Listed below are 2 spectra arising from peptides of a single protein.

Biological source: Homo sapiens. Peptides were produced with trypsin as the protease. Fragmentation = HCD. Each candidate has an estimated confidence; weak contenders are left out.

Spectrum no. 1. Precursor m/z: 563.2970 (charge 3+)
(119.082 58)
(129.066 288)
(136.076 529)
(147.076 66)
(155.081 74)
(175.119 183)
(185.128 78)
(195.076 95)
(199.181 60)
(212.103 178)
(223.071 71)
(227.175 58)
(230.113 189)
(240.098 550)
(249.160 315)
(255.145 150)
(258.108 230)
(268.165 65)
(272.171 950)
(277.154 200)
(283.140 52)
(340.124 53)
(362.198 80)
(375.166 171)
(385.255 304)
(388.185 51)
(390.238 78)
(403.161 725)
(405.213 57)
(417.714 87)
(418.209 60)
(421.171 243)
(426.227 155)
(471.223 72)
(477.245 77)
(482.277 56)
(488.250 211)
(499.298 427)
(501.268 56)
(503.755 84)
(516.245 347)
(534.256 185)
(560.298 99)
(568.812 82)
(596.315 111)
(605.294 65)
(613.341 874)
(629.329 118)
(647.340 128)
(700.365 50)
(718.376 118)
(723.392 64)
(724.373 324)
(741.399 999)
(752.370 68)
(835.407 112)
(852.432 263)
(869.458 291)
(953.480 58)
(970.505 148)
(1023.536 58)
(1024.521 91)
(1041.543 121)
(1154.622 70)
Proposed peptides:
1) EQYILATQQNNLPR, high
Assigned peaks:
136.076  imm(Y)
175.119  y1
185.128  int(LA)
199.181  int(IL-CO)
227.175  int(IL)
230.113  a2
240.098  b2-H2O
249.160  int(YI-CO)
255.145  y2-NH3
258.108  b2
272.171  y2
277.154  int(YI)
385.255  y3
390.238  int(YIL)
403.161  b3-H2O
405.213  int(QYI)
421.171  b3
477.245  y8-NH3++
499.298  y4
516.245  b4-H2O
534.256  b4
568.812  y10-H2O++
596.315  y5-NH3
613.341  y5
629.329  b5-H2O
647.340  b5
700.365  b6-H2O
718.376  b6
724.373  y6-NH3
741.399  y6
852.432  y7-NH3
869.458  y7
953.480  y8-NH3
970.505  y8
1023.536  y9-H2O
1024.521  y9-NH3
1041.543  y9
1154.622  y10

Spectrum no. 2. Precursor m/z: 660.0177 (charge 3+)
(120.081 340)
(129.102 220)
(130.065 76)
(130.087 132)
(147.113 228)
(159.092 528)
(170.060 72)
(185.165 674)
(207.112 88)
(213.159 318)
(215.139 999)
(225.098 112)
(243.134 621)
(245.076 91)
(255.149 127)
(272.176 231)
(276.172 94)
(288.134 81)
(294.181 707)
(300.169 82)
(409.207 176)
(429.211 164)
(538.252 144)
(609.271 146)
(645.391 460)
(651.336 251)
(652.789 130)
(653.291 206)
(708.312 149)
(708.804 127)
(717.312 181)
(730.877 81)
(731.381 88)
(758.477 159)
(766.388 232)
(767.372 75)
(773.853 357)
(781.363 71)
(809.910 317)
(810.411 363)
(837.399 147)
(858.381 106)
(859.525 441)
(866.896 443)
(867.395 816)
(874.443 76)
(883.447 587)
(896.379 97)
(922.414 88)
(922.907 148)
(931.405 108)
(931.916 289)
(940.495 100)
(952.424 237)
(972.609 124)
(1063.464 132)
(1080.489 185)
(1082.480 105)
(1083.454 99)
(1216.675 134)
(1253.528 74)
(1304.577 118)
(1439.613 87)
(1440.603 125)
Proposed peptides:
1) VLFSADEDEITIGAEKLK, high
Assigned peaks:
120.081  imm(F)
129.102  y1-H2O
130.087  y1-NH3
147.113  y1
185.165  a2
213.159  b2
645.391  y6
730.877  y13++
731.381  y13++ isotope
758.477  y7
766.388  y14++
809.910  y15++
810.411  y15++ isotope
859.525  y8
874.443  y16-H2O++
883.447  y16++
972.609  y9
1216.675  y11

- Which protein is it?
  Zeta-sarcoglycan (SGCZ, Q96LD1).

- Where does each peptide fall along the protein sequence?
  EQYILATQQNNLPR (4-17), VLFSADEDEITIGAEKLK (150-167).

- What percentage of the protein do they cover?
  Of 299 residues, they cover 32 (11%).